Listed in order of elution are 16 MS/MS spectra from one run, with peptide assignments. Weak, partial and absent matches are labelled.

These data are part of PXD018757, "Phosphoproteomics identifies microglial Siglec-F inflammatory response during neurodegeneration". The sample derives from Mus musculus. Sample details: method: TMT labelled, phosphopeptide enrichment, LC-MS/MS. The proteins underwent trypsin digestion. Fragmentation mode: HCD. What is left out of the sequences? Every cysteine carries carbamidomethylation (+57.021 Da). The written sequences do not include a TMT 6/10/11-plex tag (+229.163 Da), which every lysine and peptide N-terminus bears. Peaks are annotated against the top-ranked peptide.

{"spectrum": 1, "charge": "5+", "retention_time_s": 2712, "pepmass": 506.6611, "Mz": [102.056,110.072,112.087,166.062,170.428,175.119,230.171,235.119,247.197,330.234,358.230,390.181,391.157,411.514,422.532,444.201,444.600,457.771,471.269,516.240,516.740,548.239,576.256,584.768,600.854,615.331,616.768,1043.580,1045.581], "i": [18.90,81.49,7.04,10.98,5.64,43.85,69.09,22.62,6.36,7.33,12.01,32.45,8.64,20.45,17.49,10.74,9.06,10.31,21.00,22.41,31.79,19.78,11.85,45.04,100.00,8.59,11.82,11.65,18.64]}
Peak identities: y1+ 175.119 | y9++ 548.239 | y10++ 616.768 | y10+++ 411.514 | b1+ 358.230 | b3+ 615.331 | b6++ 600.854 | y5-CH4SO+ 471.269 | y9-CH4SO++ 516.240 | y10-CH4SO++ 584.768 | a1+ 330.234 | PH internal 235.119 | E immonium 102.056 | H immonium 110.072 | R-NH3 immonium 112.087 | intact tag 230.171
Possible sequences:
1. QQELKDPHCRDEM(+15.99)AAAR (0.90)
Precursor error: +2.4 ppm; Observed mass: 2528.269 Da; Residues whose order the peaks leave open: Q2-E3, L4-D6, C9-A16

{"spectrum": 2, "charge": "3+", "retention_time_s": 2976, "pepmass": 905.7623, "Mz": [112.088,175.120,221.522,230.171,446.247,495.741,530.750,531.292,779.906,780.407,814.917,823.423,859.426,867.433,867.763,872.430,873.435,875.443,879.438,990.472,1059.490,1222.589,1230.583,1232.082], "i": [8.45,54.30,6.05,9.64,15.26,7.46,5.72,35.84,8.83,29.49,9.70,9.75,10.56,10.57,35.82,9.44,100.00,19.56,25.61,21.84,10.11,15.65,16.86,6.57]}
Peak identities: y1+ 175.120 | y4+ 531.292 | y11++ 779.906 | b2+ 446.247 | b6+ 875.443 | b7+ 990.472 | b7++ 495.741 | b8-H3PO4+ 1059.490 | R-NH3 immonium 112.088 | intact tag 230.171
Possible sequences:
1. TDRGTDDS(+79.97)PKNSQEDLQDR (0.90)
Precursor error: +3.7 ppm; Observed mass: 2714.265 Da; Residues whose order the peaks leave open: T1-D2, R3-D6, P9-D15, L16-D18

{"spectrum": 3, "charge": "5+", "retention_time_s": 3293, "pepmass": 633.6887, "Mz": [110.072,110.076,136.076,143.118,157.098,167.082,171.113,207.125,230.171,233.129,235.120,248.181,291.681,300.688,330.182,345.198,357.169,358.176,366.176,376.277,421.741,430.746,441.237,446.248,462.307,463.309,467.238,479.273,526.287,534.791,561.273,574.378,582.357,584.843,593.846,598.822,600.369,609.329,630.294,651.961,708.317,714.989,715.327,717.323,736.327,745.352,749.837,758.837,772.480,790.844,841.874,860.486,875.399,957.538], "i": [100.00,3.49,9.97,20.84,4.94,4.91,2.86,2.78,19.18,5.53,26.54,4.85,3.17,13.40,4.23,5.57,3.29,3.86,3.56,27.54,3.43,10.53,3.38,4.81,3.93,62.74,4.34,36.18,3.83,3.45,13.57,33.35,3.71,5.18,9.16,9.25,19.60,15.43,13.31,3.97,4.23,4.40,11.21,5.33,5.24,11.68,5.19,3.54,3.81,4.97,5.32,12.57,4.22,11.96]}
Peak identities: y1+ 376.277 | y2+ 463.309 | y3+ 600.369 | y3++ 300.688 | y5+ 860.486 | y5++ 430.746 | y6+ 957.538 | y6++ 479.273 | b1+ 345.198 | b2+ 446.248 | b3+ 561.273 | b12++ 717.323 | b13++ 790.844 | y3-H2O+ 582.357 | y3-H2O++ 291.681 | y5-H2O++ 421.741 | y7-H2O++ 534.791 | b4-H2O+ 630.294 | b7-H2O+ 875.399 | b12-H2O++ 708.317 | PH-CO internal 207.125 | PH internal 235.120 | PPY internal 358.176 | H immonium 110.072 | Y immonium 136.076 | intact tag 230.171
Possible sequences:
1. DTDSTGSPDRDGM(+15.99)PS(+79.97)PHEPPYHSK (0.40)
2. DTDS(+79.97)TGSPDRDGM(+15.99)PSPHEPPYHSK (0.35)
3. DTDSTGS(+79.97)PDRDGM(+15.99)PSPHEPPYHSK (0.10)
Observed mass: 3163.407 Da

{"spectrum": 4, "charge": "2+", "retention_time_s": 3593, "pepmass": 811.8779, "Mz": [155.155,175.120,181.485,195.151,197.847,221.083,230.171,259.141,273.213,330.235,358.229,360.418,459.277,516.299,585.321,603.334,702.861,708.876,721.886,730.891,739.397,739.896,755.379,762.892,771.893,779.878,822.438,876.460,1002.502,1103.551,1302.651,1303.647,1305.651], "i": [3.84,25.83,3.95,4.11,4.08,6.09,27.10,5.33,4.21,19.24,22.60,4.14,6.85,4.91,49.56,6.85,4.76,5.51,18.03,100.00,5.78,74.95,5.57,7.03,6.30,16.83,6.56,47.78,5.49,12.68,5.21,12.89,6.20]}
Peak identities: y1+ 175.120 | b1+ 358.229 | b2+ 459.277 | b3+ 516.299 | y2-NH3+ 259.141 | y8-CH4SO+ 876.460 | b4-H3PO4+ 585.321 | b6-H3PO4+ 739.397 | a1+ 330.235 | p-H3PO4++ 762.892 | p-CH4SO++ 779.878 | intact tag 230.171
Possible sequences:
1. QTGS(+79.97)PGM(+15.99)IYSTR (0.45)
2. QTGSPGM(+15.99)IYS(+79.97)TR (0.30)
3. QTGSPGM(+15.99)IY(+79.97)STR (0.15)
4. QTGSPGM(+15.99)IYST(+79.97)R (0.05)
Observed mass: 1621.741 Da

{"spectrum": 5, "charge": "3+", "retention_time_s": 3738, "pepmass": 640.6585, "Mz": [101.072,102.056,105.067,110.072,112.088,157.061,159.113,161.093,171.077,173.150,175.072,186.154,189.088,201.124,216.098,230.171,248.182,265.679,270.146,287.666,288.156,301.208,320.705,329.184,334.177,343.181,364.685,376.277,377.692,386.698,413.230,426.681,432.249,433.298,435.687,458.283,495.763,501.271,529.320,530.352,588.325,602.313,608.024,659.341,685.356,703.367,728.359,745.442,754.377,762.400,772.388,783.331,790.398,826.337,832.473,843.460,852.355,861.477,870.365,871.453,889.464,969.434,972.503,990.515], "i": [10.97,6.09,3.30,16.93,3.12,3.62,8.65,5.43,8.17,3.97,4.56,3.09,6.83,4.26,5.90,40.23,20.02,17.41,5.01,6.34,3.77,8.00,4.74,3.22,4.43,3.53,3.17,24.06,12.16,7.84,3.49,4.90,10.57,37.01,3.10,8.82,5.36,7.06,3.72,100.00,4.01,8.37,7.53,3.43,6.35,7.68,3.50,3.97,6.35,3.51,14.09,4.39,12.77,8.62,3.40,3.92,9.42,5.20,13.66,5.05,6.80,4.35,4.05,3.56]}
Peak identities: y1+ 376.277 | y2+ 433.298 | y3+ 530.352 | y3++ 265.679 | y5+ 745.442 | y6+ 832.473 | b1+ 301.208 | b2+ 432.249 | b3-H3PO4+ 501.271 | b4-H3PO4+ 602.313 | b5-H3PO4+ 703.367 | b5-H2O+ 783.331 | b6-H3PO4+ 790.398 | b6-H2O+ 870.365 | b7-H3PO4+ 889.464 | b7-H2O+ 969.434 | b8-H3PO4+ 990.515 | SS-H2O internal 157.061 | TS-CO internal 161.093 | TS-H2O internal 171.077 | SS internal 175.072 | TS internal 189.088 | VT internal 201.124 | SQ internal 216.098 | TSV-H2O internal 270.146 | TSV internal 288.156 | Q immonium 101.072 | intact tag 230.171
Possible sequences:
1. AMS(+79.97)TTSVTSSQPGK (0.85)
2. AMST(+79.97)TSVTSSQPGK (0.10)
Precursor error: +3.1 ppm; Observed mass: 1918.954 Da; Residues whose order the peaks leave open: S3-T8, S10-Q11

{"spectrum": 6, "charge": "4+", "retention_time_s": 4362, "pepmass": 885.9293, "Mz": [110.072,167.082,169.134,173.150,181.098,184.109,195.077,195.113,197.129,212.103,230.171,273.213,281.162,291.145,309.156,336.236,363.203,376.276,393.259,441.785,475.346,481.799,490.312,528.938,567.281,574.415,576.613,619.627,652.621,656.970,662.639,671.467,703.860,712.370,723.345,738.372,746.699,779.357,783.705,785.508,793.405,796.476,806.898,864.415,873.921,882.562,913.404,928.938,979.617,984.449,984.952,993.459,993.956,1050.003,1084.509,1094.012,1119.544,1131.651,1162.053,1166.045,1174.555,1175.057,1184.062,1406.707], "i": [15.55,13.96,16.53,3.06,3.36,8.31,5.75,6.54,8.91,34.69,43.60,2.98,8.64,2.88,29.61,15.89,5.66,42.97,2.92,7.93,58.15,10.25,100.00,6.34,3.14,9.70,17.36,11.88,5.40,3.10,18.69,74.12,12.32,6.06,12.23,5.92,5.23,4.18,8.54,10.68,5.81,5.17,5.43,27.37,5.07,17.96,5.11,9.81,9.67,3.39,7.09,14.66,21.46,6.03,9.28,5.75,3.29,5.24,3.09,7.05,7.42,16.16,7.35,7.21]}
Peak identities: y1+ 376.276 | y2+ 475.346 | y3+ 574.415 | y4+ 671.467 | y4++ 336.236 | y5+ 785.508 | y5++ 393.259 | y6+ 882.562 | y6++ 441.785 | y7+ 979.617 | y7++ 490.312 | b6+ 1131.651 | b8+ 1406.707 | b8++ 703.860 | b11++ 913.404 | y7-NH3++ 481.799 | b9-H3PO4++ 738.372 | b10-H3PO4++ 806.898 | b11-H3PO4++ 864.415 | b12-H3PO4++ 928.938 | b13-H3PO4++ 993.459 | b14-H3PO4++ 1050.003 | PV-CO internal 169.134 | PN-CO internal 184.109 | PP internal 195.113 | PV internal 197.129 | PN internal 212.103 | PPN internal 309.156 | H immonium 110.072 | intact tag 230.171 | b13-H3PO4++ isotope 993.956
Possible sequences:
1. QKSNSQCDS(+79.97)HDEEIS(+79.97)PTPPNPVVK (0.70)
2. QKSNSQCDS(+79.97)HDEEISPT(+79.97)PPNPVVK (0.25)
Observed mass: 3539.688 Da

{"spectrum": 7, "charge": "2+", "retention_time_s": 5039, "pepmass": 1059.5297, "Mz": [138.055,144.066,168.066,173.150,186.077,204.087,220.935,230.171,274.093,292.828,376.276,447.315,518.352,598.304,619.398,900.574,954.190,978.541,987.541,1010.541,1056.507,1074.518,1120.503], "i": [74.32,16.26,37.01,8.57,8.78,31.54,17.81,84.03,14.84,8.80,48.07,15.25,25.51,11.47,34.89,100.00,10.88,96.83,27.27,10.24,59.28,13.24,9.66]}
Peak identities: y1+ 376.276 | y2+ 447.315 | y3+ 518.352 | y4+ 619.398 | y7+ 900.574 | b8-H3PO4+ 1120.503 | p-H3PO4++ 1010.541 | intact tag 230.171
Possible sequences:
1. M(+15.99)SES(+79.97)LETDPAITAAK (0.40)
2. M(+15.99)S(+79.97)ESLETDPAITAAK (0.35)
3. M(+15.99)SESLET(+79.97)DPAITAAK (0.15)
Observed mass: 2117.045 Da

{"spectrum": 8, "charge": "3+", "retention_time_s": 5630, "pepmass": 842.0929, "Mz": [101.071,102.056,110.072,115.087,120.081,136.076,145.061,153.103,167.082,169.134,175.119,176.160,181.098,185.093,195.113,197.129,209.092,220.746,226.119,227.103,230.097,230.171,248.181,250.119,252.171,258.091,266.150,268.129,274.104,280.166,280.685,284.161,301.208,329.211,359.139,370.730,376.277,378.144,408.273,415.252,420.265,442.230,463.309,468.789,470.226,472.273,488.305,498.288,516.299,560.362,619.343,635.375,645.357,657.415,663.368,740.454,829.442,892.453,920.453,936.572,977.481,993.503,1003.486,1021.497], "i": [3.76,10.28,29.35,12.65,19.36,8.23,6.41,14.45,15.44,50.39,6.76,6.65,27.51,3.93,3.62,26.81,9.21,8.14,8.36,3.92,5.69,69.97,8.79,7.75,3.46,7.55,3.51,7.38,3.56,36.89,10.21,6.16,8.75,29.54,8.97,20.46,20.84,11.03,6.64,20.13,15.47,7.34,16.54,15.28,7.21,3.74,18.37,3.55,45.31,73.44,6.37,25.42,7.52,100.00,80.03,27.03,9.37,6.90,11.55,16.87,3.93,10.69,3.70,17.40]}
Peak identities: y1+ 376.277 | y2+ 463.309 | y3+ 560.362 | y3++ 280.685 | y4+ 657.415 | y4++ 329.211 | b1+ 301.208 | b2+ 415.252 | b3+ 516.299 | b4+ 663.368 | b6+ 920.453 | b7+ 1021.497 | y5-H3PO4+ 740.454 | y5-H3PO4++ 370.730 | y6-H3PO4++ 420.265 | y7-H3PO4+ 936.572 | y7-H3PO4++ 468.789 | b3-H2O+ 498.288 | b4-H2O+ 645.357 | b7-H2O+ 1003.486 | a3+ 488.305 | a4+ 635.375 | a6+ 892.453 | a7+ 993.503 | SG internal 145.061 | PS-H2O internal 167.082 | PV-CO internal 169.134 | PS internal 185.093 | PP internal 195.113 | PV internal 197.129 | EP-H2O internal 209.092 | EP internal 227.103 | PC-CO internal 230.097 | PC internal 258.091 | PVS-H2O internal 266.150 | SGE internal 274.104 | PVS internal 284.161 | PCT internal 359.139 | PVT(+79.97) internal 378.144 | PVSGE internal 470.226 | E immonium 102.056 | F immonium 120.081 | intact tag 230.171
Possible sequences:
1. ANTFPCTPVSGEPVT(+79.97)PPSK (0.99)
Precursor error: +3.3 ppm; Observed mass: 2523.257 Da; Residues whose order the peaks leave open: P5-C6, P8-T15

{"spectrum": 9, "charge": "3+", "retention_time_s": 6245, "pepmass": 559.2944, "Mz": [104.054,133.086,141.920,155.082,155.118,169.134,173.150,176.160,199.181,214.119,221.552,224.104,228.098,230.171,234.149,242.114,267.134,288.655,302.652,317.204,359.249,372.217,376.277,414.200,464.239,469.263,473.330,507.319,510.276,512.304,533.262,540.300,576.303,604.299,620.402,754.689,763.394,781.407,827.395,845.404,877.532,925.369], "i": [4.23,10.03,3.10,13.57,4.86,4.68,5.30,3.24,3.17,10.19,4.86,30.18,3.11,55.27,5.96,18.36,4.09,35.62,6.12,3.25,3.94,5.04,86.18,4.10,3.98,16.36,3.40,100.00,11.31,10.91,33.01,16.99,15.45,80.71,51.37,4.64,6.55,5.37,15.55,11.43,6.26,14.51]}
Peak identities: y1+ 376.277 | y2+ 507.319 | y3+ 620.402 | b1+ 317.204 | b2+ 464.239 | y1-NH3+ 359.249 | b3-H3PO4+ 533.262 | b4-H3PO4+ 604.299 | b7-H3PO4+ 845.404 | b7-H2O+ 925.369 | PG internal 155.082 | PGS-H2O internal 224.104 | PGS internal 242.114 | M immonium 104.054 | intact tag 230.171
Possible sequences:
1. SM(+15.99)S(+79.97)APGSLLMK (0.99)
Precursor error: +7.3 ppm; Observed mass: 1674.861 Da; Residues whose order the peaks leave open: S3-L8

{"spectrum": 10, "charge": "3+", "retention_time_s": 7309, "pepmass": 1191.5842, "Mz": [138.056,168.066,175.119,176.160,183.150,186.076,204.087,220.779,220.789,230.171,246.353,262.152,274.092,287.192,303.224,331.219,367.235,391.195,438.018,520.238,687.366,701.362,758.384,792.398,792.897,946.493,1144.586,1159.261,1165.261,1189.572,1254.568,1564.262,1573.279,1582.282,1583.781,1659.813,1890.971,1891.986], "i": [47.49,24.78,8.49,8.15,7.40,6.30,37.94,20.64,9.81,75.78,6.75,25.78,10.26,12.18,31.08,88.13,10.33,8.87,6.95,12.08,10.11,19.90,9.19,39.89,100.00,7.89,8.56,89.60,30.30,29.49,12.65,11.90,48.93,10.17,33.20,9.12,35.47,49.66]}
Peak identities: y1+ 175.119 | y2+ 262.152 | y3+ 391.195 | y4+ 520.238 | y11+ 1189.572 | y15+ 1583.781 | y15++ 792.398 | y18+ 1890.971 | b1+ 331.219 | b12++ 701.362 | b13++ 758.384 | b14-H3PO4++ 792.897 | b17-H3PO4+ 1891.986 | b17-H3PO4++ 946.493 | a1+ 303.224 | intact tag 230.171
Possible sequences:
1. TPASSSETARPSNS(+79.97)PPLPPSLPLTGTAEEESR (0.85)
Precursor error: +1.7 ppm; Observed mass: 3571.731 Da; Residues whose order the peaks leave open: P2-S12, P15-L17, P18-L21, P22-E28

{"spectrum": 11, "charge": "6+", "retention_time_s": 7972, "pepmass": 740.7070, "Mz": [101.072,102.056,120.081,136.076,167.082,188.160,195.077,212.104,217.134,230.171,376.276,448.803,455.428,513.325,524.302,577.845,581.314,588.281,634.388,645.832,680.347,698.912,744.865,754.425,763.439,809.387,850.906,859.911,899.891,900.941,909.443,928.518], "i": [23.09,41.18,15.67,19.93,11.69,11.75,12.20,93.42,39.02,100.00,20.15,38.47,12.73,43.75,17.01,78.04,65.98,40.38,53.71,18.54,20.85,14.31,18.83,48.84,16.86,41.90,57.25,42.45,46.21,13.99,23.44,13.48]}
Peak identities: y1+ 376.276 | y3++ 448.803 | y4++ 513.325 | y5++ 577.845 | y6++ 634.388 | y7++ 698.912 | b4+ 588.281 | b7++ 581.314 | b8++ 645.832 | y8-NH3++ 754.425 | b9-H3PO4++ 680.347 | b10-H3PO4++ 744.865 | b11-H3PO4++ 809.387 | b12-H3PO4++ 859.911 | b12-H2O++ 899.891 | b13-H3PO4++ 909.443 | PN internal 212.104 | Q immonium 101.072 | E immonium 102.056 | F immonium 120.081 | Y immonium 136.076 | intact tag 230.171
Possible sequences:
1. GDADTKDES(+79.97)EETVPNPFSQLTDQELEEYKK (0.90)
Precursor error: +4.9 ppm; Observed mass: 4438.198 Da; Residues whose order the peaks leave open: G1-D4, T5-D7, S9-Q23, Y28-K29

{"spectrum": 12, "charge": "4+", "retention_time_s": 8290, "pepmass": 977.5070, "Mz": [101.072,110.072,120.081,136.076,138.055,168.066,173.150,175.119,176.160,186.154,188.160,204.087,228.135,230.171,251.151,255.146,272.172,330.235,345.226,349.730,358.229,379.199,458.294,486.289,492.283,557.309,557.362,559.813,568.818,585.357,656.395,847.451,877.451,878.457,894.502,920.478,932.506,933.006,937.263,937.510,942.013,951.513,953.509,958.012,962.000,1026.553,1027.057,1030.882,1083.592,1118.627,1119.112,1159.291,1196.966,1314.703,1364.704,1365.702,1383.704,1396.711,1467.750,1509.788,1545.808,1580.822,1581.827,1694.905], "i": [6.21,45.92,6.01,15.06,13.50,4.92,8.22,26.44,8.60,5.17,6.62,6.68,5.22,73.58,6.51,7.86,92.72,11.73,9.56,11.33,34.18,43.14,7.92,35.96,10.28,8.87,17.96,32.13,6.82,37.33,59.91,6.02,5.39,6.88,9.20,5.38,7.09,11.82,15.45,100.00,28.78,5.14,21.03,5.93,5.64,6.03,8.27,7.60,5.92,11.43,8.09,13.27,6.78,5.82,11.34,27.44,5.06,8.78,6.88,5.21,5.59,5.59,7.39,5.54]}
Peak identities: y1+ 175.119 | y2+ 272.172 | b1+ 358.229 | b2+ 486.289 | b3+ 585.357 | b4+ 656.395 | y2-NH3+ 255.146 | y4-H3PO4++ 349.730 | y7-H3PO4+ 1118.627 | y7-H3PO4++ 559.813 | y9-H3PO4+ 1396.711 | y10-H3PO4+ 1509.788 | y11-H3PO4+ 1580.822 | b7-CH4SO+ 951.513 | a1+ 330.235 | a2+ 458.294 | a3+ 557.362 | QV internal 228.135 | Q immonium 101.072 | Y immonium 136.076 | intact tag 230.171 | y11-H3PO4+ isotope 1581.827
Possible sequences:
1. QQVAPM(+15.99)DDETGKELVLALYDYQEKS(+79.97)PR (0.90)
Precursor error: +6.6 ppm; Observed mass: 3905.999 Da; Residues whose order the peaks leave open: P5-S25

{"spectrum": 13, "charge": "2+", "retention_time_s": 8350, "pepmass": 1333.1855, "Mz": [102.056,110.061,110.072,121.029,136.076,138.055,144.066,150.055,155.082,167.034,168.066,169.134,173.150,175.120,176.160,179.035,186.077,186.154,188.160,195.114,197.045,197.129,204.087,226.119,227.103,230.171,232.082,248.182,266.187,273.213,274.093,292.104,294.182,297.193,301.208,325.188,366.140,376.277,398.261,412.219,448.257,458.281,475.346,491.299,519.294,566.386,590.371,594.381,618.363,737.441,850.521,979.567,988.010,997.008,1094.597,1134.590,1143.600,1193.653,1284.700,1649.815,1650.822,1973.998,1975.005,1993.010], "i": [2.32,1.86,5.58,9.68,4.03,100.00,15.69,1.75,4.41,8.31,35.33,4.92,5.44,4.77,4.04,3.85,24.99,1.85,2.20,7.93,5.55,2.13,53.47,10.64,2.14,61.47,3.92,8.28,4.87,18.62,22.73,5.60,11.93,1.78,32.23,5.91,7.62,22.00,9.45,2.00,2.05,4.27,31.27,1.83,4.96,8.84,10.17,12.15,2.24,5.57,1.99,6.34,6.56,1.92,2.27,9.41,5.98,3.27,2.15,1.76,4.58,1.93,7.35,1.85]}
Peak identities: y1+ 376.277 | y2+ 475.346 | y3+ 590.371 | y4+ 737.441 | y5+ 850.521 | y6+ 979.567 | y7+ 1094.597 | y8+ 1193.653 | b1+ 301.208 | b2+ 398.261 | b4+ 594.381 | y14-H3PO4+ 1649.815 | y18-H3PO4+ 1973.998 | a1+ 273.213 | a4+ 566.386 | PGA internal 226.119 | PPV internal 294.182 | VPGA internal 325.188 | PPVPG internal 448.257 | PPVPGA internal 519.294 | E immonium 102.056 | intact tag 230.171
Possible sequences:
1. APPVPGAVS(+79.97)GGSGEVDELFDVK (0.55)
2. APPVPGAVSGGS(+79.97)GEVDELFDVK (0.40)
Observed mass: 2664.356 Da

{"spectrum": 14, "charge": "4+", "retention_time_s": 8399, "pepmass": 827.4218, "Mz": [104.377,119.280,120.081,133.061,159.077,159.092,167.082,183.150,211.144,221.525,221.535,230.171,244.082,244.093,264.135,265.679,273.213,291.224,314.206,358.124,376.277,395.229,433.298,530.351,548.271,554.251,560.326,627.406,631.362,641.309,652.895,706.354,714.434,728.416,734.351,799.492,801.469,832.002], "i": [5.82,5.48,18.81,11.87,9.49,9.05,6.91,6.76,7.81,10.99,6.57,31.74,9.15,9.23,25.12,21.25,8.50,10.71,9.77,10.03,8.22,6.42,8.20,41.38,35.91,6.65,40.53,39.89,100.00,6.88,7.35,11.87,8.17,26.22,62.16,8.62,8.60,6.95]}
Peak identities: y1+ 376.277 | y2+ 433.298 | y3+ 530.351 | y3++ 265.679 | y4+ 627.406 | y4++ 314.206 | y5+ 714.434 | y6+ 801.469 | y12++ 728.416 | b3+ 548.271 | b4+ 734.351 | a4+ 706.354 | PL-CO internal 183.150 | PL internal 211.144 | LPPS internal 395.229 | F immonium 120.081 | W immonium 159.092 | intact tag 230.171
Possible sequences:
1. SCAWPTSNFS(+79.97)PLPPSPPIM(+15.99)ISSPPGK (0.35)
2. SCAWPTS(+79.97)NFSPLPPSPPIM(+15.99)ISSPPGK (0.20)
3. SCAWPT(+79.97)SNFSPLPPSPPIM(+15.99)ISSPPGK (0.20)
4. SCAWPTSNFSPLPPS(+79.97)PPIM(+15.99)ISSPPGK (0.10)
Observed mass: 3305.658 Da

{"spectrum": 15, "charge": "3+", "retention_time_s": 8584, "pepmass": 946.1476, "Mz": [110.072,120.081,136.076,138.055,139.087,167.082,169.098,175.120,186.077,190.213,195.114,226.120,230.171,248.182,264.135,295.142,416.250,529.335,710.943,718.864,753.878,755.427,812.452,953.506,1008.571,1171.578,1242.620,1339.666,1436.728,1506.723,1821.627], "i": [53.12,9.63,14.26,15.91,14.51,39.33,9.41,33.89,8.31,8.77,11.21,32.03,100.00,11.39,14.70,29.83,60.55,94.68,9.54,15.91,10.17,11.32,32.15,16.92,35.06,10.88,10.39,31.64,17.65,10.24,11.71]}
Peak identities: y1+ 175.120 | y9+ 953.506 | y11+ 1171.578 | y12+ 1242.620 | y13+ 1339.666 | y14+ 1436.728 | y14++ 718.864 | b1+ 416.250 | b2+ 529.335 | b4+ 755.427 | b5+ 812.452 | b7+ 1008.571 | PA internal 169.098 | PP internal 195.114 | PQ internal 226.120 | Y immonium 136.076 | intact tag 230.171
Possible sequences:
1. WLPEGPVPQS(+79.97)PPASMYGSTGSLIR (0.90)
Precursor error: +12.0 ppm; Observed mass: 2835.421 Da; Residues whose order the peaks leave open: P3-E4, P6-V7, P8-S10, S14-M15, Y16-I23

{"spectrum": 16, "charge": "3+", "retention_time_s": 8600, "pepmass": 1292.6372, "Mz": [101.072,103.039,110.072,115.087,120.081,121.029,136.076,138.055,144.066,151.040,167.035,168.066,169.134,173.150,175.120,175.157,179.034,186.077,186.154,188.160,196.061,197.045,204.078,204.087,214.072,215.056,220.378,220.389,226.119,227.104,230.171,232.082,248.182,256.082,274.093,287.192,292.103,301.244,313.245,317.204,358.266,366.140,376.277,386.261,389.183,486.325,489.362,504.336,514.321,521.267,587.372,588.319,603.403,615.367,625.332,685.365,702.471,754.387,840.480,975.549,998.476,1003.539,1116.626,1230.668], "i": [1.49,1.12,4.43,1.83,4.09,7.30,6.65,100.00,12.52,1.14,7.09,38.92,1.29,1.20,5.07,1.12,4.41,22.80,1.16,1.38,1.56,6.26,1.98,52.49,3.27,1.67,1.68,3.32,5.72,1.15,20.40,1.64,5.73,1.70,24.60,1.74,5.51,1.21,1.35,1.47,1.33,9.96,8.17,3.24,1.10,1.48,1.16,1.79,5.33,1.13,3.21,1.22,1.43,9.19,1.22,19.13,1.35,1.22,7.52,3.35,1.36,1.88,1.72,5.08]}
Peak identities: y1+ 175.120 | y6+ 685.365 | b1+ 287.192 | b2+ 386.261 | b3+ 514.321 | b4+ 615.367 | b6+ 840.480 | b7+ 1003.539 | b8+ 1116.626 | b9+ 1230.668 | y7-H3PO4+ 754.387 | a2+ 358.266 | a3+ 486.325 | a4+ 587.372 | a7+ 975.549 | Q immonium 101.072 | F immonium 120.081 | Y immonium 136.076 | intact tag 230.171
Possible sequences:
1. GVQTPQYLNPFDEPETFVM(+15.99)IKDS(+79.97)PPQSTR (0.85)
Precursor error: +0.1 ppm; Observed mass: 3874.890 Da; Residues whose order the peaks leave open: P5-Q6, P10-S23, P24-T28